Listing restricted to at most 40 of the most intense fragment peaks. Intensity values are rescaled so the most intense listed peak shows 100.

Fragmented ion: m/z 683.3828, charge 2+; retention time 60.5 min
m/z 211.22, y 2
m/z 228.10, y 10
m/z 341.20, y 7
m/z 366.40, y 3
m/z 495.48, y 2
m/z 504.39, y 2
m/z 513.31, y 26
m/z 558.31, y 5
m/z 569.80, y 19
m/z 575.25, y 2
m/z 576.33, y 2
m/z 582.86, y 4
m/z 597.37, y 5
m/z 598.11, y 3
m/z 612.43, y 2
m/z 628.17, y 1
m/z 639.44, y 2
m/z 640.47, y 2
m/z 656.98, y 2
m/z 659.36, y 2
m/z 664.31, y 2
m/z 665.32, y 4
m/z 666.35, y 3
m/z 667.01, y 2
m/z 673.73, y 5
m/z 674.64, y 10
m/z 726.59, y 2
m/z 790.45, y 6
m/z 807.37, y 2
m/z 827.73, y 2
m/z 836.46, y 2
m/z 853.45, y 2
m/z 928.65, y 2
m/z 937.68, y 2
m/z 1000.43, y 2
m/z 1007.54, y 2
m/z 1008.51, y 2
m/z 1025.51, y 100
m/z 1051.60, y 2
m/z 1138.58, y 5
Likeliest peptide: LNIPTTNVFANR[Label:13C(6)]
Confidence: very strong, 99%
PTMs: a heavy SILAC label on R12 | Elemental formula: C54[13C]6H98N18O18 | Calculated mass: 1364.7508 Da | Backbone bonds with an ion: 4 of 11 | Protein match: Phosphoserine phosphatase (Psph, Q99LS3) | Precursor neutral mass: 1364.751 Da
Peaks accounted for:
1025.51 y9
513.31 y4
569.80 y10^2
228.10 b2
674.64 precursor-H2O^2
341.20 b3
1138.58 y10
366.40 y3
853.45 b8
504.39 y9-H2O^2
1007.54 y9-H2O
836.46 b8-NH3

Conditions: Species of origin: Mus musculus. Recorded for this sample: strain: TtT/GF; material: cultured cells; silac mix: vehicle (light) and SB431542 TGFβ receptor I inhibitor (heavy); fraction: fraction 13. The digest was prepared with trypsin. Spectra from LTQ Orbitrap. Low-resolution MS/MS; allow 0.5 m/z on fragment masses.